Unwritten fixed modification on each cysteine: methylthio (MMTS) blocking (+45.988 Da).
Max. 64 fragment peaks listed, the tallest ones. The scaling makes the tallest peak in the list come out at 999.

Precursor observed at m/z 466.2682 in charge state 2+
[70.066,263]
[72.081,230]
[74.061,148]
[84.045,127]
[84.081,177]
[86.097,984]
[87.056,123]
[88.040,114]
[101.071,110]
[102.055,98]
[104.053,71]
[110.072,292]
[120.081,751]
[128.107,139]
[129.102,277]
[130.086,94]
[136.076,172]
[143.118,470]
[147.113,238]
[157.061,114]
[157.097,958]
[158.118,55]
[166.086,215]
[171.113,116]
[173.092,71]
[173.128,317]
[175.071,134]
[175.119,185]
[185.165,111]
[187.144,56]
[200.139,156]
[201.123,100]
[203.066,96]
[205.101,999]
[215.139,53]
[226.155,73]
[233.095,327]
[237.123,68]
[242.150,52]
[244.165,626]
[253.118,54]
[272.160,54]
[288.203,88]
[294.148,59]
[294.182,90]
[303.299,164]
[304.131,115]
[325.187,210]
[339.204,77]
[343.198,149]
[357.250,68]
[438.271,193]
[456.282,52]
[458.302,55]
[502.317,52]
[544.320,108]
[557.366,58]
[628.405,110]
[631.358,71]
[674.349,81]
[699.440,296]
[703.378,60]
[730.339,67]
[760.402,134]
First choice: TMAAVTIPK (0.99)
Modifications: none
Elemental formula: C41H74N10O12S
Mass error: +1.1 ppm
Backbone bonds with an ion: 6 of 8
Neutral mass: 930.522 Da
Peak labels: 70.066 -> imm. P, 72.081 -> imm. V, 74.061 -> a1+, 84.081 -> imm. K-NH3, 86.097 -> imm. L/I, 104.053 -> imm. M, 129.102 -> y1-H2O+, 130.086 -> y1-NH3+, 147.113 -> y1+, 205.101 -> a2+, 226.155 -> y2-H2O+, 233.095 -> b2+, 242.150 -> internal AAV, 244.165 -> y2+, 272.160 -> internal AVT, 304.131 -> b3+, 343.198 -> internal AAVT, 357.250 -> y3+, 557.366 -> y5+, 628.405 -> y6+, 699.440 -> y7+

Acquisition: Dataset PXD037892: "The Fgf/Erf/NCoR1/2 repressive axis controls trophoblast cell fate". Source species: Mus musculus. Digestion of the proteins employed trypsin. These are HCD spectra.